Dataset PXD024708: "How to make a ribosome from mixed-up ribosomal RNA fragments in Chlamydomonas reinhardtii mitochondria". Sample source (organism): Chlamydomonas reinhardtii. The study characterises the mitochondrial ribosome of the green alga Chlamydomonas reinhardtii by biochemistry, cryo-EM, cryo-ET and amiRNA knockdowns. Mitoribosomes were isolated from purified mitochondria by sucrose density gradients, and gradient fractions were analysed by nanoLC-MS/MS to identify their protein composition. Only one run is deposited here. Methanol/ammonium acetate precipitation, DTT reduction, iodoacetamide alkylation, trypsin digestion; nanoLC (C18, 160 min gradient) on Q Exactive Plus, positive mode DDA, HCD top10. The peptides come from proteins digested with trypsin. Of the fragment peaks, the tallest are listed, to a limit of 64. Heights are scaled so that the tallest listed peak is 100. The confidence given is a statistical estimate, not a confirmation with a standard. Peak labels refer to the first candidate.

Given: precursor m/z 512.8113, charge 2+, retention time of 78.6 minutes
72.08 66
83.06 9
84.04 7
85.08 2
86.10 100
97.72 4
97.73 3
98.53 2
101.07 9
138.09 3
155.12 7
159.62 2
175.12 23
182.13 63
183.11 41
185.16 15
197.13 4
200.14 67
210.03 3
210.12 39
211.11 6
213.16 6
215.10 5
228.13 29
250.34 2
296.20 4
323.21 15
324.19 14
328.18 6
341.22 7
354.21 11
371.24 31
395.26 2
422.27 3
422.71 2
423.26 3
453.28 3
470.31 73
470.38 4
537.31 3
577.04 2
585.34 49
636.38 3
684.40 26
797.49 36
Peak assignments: y1 at 175.12 | y3 at 371.24 | y4 at 470.31 | y5 at 585.34 | y6 at 684.40 | y7 at 797.49 | b2 at 228.13 | b3 at 341.22 | y3-NH3 at 354.21 | y4-NH3 at 453.28 | b2-H2O at 210.12 | b2-NH3 at 211.11 | b3-H2O at 323.21 | b3-NH3 at 324.19 | b4-H2O at 422.27 | b4-NH3 at 423.26 | b5-H2O at 537.31 | a1 at 101.07 | a2 at 200.14 | internal-VL-CO at 185.16 | internal-VP at 197.13 | internal-VL at 213.16 | internal-VD at 215.10 | internal-VPV at 296.20 | internal-LVD at 328.18 | V immonium at 72.08 | Q-NH3 immonium at 84.04 | L/I immonium at 86.10
First choice: QVLVDVPVR
Match confidence: 0.99
Modifications: none | Precursor mass error: +0.4 ppm | Explained intensity: 81% | Bond coverage: 6 of 8 | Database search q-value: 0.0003 | Taxon: Chlamydomonas reinhardtii | Measured neutral mass: 1023.608 Da | Stretches of unproven order: Q1-V2, P7-V8